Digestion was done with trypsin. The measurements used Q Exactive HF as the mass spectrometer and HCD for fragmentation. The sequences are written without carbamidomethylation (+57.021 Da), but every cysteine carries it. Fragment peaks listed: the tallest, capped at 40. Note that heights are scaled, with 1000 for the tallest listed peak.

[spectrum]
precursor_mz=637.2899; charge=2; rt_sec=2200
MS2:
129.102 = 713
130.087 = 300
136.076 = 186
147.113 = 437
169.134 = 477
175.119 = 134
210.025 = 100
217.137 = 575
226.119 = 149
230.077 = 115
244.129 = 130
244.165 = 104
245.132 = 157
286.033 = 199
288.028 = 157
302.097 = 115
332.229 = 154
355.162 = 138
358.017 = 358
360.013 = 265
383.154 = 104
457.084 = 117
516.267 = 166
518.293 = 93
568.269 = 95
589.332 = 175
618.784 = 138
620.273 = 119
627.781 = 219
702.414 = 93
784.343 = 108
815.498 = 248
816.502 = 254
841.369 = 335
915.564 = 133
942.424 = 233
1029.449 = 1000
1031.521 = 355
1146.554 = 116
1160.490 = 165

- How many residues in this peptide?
  Its length is 11 residues.

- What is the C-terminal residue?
  R = arginine.

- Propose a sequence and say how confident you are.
  1) IMSTGSEETYR (prob. 99%)

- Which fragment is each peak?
  1029.449 -> y9, 217.137 -> a2, 841.369 -> y7, 942.424 -> y8, 136.076 -> imm. Y, 1160.490 -> y10, 245.132 -> b2, 175.119 -> y1, 784.343 -> y6, 568.269 -> y4

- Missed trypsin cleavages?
  No site was missed.